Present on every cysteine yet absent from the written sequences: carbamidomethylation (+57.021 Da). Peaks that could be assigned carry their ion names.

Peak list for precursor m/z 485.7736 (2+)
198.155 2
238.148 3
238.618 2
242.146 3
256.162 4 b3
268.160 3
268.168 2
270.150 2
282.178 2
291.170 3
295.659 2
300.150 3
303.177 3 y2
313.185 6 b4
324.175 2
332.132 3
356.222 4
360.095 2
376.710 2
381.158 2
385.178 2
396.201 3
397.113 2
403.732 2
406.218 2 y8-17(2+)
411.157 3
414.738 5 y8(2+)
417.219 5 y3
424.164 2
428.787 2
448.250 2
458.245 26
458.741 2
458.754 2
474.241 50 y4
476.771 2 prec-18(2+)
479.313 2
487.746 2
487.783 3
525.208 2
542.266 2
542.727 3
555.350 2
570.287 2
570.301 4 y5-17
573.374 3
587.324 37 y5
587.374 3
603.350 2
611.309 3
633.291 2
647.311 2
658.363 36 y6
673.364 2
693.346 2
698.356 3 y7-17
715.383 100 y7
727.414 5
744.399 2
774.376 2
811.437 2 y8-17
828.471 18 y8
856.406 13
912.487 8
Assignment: AALGALGNQR
Conf.: 0.99
PTMs: none; Calculated mass: 969.5356 Da; Precursor mass error: -3.0 ppm; Matched intensity: 65%; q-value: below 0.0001; Species: Caulobacter vibrioides; Order not fixed by the main ion series: Q9-R10

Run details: Source organism: Caulobacter vibrioides NA1000. Sample conditions: strain: NA1000; medium: PYE. Protease: trypsin. For these measurements the instrument was timsTOF Pro.